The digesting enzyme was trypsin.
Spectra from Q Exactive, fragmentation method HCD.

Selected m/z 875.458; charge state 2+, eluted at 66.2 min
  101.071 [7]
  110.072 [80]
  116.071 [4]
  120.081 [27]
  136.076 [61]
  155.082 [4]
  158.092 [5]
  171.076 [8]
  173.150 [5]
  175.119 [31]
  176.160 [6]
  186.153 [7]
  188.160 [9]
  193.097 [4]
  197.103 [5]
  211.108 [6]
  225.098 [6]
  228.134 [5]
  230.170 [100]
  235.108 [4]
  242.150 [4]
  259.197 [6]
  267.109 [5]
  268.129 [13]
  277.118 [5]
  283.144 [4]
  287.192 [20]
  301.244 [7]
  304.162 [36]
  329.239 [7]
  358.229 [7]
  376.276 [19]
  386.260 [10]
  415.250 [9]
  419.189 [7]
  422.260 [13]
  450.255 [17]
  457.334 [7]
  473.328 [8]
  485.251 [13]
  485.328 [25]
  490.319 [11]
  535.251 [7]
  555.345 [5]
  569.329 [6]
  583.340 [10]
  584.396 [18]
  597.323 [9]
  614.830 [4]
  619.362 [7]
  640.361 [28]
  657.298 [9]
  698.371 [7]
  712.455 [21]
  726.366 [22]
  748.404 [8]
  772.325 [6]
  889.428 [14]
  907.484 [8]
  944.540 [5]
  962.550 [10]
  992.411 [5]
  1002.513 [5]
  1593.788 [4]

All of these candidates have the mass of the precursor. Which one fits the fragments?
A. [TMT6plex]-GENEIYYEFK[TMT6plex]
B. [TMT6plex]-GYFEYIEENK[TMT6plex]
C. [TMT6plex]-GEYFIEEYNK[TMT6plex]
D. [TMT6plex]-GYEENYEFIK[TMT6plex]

B, sequence [TMT6plex]-GYFEYIEENK[TMT6plex]. Tally of matched b and y ions: 2 for A, 10 for B, 4 for C and 3 for D.

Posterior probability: 99%
Fragment ions: immonium F = 120.081; immonium Y = 136.076; whole tag = 230.170; a1 = 259.197; b1 = 287.192; y1 = 376.276; a2 = 422.260; b2 = 450.255; y2 = 490.319; a3 = 569.329; b3 = 597.323; y3 = 619.362; a4 = 698.371; b4 = 726.366; y4 = 748.404; b5 = 889.428; b6 = 1002.513